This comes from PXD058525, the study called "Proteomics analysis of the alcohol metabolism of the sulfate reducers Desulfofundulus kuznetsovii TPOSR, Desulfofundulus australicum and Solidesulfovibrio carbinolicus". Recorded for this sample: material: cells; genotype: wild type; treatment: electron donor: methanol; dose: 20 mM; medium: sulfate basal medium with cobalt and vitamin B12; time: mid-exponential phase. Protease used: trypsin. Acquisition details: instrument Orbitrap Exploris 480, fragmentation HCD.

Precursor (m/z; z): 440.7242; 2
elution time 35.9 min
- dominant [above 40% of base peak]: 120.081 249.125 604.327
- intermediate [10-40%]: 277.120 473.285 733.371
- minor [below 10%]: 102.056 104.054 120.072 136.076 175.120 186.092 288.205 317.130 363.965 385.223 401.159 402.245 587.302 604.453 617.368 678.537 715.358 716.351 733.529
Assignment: FEMANIR
P(correct): 99%
Modified residues: none; Monoisotopic mass: 879.4273 Da; Explained intensity: 94%; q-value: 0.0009; Precursor neutral mass: 879.434 Da; Residues the ladder does not order: none
Marked peaks:
| m/z | ion |
|---|---|
| 175.120 | y1+ |
| 288.205 | y2+ |
| 402.245 | y3+ |
| 473.285 | y4+ |
| 604.327 | y5+ |
| 733.371 | y6+ |
| 277.120 | b2+ |
| 385.223 | y3-NH3+ |
| 587.302 | y5-NH3+ |
| 715.358 | y6-H2O+ |
| 249.125 | a2+ |
| 317.130 | MAN internal |
| 102.056 | imm E |
| 104.054 | imm M |
| 120.081 | imm F |